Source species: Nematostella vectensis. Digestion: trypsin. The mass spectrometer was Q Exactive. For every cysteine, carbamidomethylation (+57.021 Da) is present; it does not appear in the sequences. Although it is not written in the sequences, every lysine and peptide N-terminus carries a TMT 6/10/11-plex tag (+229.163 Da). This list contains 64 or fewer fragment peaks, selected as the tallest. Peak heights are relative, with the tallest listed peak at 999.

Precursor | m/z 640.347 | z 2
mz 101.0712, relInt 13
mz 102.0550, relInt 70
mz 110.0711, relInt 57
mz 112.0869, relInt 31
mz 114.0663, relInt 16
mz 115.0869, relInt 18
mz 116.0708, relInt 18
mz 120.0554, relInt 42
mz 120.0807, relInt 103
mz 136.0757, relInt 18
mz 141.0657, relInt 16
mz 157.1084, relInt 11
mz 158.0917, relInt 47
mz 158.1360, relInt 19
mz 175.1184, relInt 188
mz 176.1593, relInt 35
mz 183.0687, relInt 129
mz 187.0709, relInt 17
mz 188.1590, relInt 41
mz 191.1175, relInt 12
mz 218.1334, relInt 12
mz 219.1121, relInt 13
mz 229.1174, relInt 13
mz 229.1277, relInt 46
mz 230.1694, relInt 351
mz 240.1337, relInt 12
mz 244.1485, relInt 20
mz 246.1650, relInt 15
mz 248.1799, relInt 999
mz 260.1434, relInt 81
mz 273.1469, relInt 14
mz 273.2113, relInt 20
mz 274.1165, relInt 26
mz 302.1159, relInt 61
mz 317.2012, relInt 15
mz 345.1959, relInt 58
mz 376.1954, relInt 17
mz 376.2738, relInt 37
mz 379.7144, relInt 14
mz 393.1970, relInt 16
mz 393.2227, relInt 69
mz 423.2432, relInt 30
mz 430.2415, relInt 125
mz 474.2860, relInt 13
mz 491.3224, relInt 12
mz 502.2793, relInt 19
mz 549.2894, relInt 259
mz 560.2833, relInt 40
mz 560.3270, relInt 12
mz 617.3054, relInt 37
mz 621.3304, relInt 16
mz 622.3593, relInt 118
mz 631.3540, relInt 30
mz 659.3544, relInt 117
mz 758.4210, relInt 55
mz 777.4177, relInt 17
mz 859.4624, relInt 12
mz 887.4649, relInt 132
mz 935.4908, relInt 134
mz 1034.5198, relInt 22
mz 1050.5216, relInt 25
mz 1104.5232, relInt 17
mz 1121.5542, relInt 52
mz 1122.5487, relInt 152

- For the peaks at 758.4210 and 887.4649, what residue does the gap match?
  The peaks are 129.0439 apart, matching glutamate (E) with residue mass 129.0426.

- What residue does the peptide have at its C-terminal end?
  R, that is, arginine.

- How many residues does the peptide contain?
  A total of 10 residues.

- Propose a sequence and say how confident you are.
  - DGTGVVEFAR	almost certain

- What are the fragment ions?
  {"102.0550": "Imm-E", "112.0869": "Imm-R-NH3", "120.0807": "Imm-F", "157.1084": "y1-H2O", "158.0917": "y1-NH3", "175.1184": "y1", "229.1277": "y2-NH3", "230.1694": "cleaved tag", "317.2012": "a1", "345.1959": "b1", "376.1954": "y3-NH3", "393.2227": "y3", "560.2833": "b4", "621.3304": "y5", "631.3540": "a5", "659.3544": "b5", "758.4210": "b6", "777.4177": "y7", "859.4624": "a7", "887.4649": "b7", "935.4908": "y9", "1034.5198": "b8"}

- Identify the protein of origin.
  RRM domain-containing protein (NEMVEDRAFT_v1g202761, A7RVI6), residues 130 to 139.

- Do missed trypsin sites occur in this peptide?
  None.